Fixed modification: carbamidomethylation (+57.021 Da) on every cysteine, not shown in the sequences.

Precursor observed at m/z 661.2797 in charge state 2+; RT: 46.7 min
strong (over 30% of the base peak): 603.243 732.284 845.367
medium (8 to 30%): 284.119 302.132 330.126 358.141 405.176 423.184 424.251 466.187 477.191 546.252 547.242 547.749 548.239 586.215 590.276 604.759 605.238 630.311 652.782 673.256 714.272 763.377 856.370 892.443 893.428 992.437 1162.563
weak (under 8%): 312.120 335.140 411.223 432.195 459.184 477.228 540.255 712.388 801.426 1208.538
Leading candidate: (+42.01)-ADTFLEHMCR (prob. 99%)
Modified residues: acetylation on the N-terminus | Precursor mass error: -10.8 ppm | Backbone bonds with an ion: 8 of 9 | Neutral mass: 1320.545 Da | Order taken from the database: C9-R10
Peak assignments: 335.140 = y2, 466.187 = y3, 603.243 = y4, 732.284 = y5, 845.367 = y6, 423.184 = y6++, 992.437 = y7, 547.242 = y8++, 604.759 = y9++, 330.126 = b3, 477.191 = b4, 590.276 = b5, 856.370 = b7, 586.215 = y4-NH3, 714.272 = y5-H2O, 312.120 = b3-H2O, 459.184 = b4-H2O, 302.132 = a3, 477.228 = int DTFL, 547.749 = y8++ isotope

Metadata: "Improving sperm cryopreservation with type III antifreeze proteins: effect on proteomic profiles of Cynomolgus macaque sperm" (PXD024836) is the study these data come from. Sample details: organism: Macaca fascicularis; material: sperm. Digestion was done with trypsin. The spectra were recorded on timsTOF Pro.